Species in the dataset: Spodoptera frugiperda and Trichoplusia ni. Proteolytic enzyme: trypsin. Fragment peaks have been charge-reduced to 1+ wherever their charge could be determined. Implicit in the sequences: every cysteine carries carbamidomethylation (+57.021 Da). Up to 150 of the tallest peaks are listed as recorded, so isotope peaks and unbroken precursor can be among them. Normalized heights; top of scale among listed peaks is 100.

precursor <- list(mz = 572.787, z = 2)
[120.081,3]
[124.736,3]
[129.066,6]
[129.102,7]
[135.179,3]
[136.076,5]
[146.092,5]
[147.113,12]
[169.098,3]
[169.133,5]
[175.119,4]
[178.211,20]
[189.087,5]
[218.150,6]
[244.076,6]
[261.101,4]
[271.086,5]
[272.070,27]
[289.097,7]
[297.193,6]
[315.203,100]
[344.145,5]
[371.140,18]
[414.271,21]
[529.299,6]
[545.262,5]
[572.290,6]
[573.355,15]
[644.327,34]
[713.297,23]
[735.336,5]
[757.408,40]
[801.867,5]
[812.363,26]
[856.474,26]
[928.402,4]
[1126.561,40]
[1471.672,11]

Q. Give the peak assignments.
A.
129.102  y(1)-H2O
147.113  y(1)
169.098  internal PA
218.150  y(2)
261.101  a(2)
271.086  b(2)-H2O
272.070  b(2)-NH3
289.097  b(2)
297.193  y(3)-H2O
315.203  y(3)
344.145  internal IDD
371.140  b(3)-NH3
414.271  y(4)
529.299  y(5)
644.327  y(6)
713.297  b(6)-H2O
757.408  y(7)
812.363  b(7)-H2O
856.474  y(8)

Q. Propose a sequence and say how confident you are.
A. QCVIDDVPAK [near certain]

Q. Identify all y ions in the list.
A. y1, y2, y3, y4, y5, y6, y7 and y8.

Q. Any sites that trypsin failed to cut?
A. No, none.

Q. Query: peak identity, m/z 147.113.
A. The ion y(1) gives the peak at m/z 147.113; it corresponds to the last residue (K), charge 1+.

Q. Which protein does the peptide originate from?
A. Ras-like protein 2 (LOC118277948, A0A2H1WI20, Spodoptera frugiperda), residues 53 to 62; number of other genes with the same peptide: 1.